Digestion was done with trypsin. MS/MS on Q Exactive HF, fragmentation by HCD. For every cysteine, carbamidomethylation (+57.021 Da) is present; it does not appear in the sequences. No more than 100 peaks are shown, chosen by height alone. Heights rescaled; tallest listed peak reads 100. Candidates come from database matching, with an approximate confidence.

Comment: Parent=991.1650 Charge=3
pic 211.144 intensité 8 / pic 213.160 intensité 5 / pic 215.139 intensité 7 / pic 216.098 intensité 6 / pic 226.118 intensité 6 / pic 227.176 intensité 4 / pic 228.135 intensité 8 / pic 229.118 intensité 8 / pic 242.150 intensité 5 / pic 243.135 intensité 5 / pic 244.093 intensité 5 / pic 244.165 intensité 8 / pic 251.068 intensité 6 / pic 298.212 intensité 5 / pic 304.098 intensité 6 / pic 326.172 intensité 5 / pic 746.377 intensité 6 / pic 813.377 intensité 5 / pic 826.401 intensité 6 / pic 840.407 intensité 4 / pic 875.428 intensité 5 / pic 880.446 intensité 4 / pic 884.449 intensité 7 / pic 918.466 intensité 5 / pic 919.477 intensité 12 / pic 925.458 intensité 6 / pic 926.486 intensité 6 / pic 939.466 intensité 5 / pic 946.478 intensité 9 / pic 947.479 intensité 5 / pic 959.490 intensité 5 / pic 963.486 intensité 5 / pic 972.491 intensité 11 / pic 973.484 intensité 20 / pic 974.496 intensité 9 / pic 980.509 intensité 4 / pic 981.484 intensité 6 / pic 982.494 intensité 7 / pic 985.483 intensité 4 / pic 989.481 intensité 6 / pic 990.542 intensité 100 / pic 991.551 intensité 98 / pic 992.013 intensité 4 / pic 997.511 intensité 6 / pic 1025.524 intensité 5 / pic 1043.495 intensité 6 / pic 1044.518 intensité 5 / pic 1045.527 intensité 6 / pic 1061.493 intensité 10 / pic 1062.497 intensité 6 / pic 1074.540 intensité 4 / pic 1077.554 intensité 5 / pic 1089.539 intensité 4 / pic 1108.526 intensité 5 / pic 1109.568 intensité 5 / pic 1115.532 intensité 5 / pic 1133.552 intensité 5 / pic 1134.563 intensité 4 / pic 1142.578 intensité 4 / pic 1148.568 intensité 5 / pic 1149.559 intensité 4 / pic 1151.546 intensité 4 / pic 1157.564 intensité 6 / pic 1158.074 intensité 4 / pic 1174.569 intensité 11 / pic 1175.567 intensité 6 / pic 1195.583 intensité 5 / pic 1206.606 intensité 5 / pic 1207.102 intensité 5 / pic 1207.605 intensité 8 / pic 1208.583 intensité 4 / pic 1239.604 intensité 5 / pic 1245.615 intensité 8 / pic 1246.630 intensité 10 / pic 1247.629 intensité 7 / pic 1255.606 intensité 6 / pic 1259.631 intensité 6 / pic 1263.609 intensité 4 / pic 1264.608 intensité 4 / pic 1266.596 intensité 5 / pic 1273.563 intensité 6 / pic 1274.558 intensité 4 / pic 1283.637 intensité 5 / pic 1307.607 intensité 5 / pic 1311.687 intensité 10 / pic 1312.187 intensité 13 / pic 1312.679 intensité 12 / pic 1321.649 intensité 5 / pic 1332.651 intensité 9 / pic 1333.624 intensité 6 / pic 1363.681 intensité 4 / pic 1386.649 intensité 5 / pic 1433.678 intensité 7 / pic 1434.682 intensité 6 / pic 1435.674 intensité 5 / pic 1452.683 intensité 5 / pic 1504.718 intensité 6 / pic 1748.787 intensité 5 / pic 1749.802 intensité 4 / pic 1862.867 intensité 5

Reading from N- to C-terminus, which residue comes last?
Lysine (K)

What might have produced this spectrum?
  ALLM[Oxidation]NPDILLLDEATSALDAESEHFVK: 0.90

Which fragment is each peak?
298.212: b3
326.172: int. PDI
746.377: y6
875.428: y7
884.449: b8
946.478: y8
947.479: y8 M+1
980.509: b9-NH3
985.483: parent-NH3+++
1043.495: y9-H2O
1044.518: y19++
1061.493: y9
1062.497: y9 M+1
1157.564: y10-NH3
1174.569: y10
1175.567: y10 M+1
1245.615: y11
1255.606: y23-NH3++
1332.651: y12
1363.681: b25++
1433.678: y13
1434.682: y13 M+1
1435.674: y13 M+2
1504.718: y14
1748.787: y16
1749.802: y16 M+1

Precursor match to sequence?
m/z calculated: 991.1705. Resulting error: -5.5 ppm.

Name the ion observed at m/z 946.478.
That peak, m/z 946.478, is y8: the last 8 residues (AESEHFVK), charge 1+.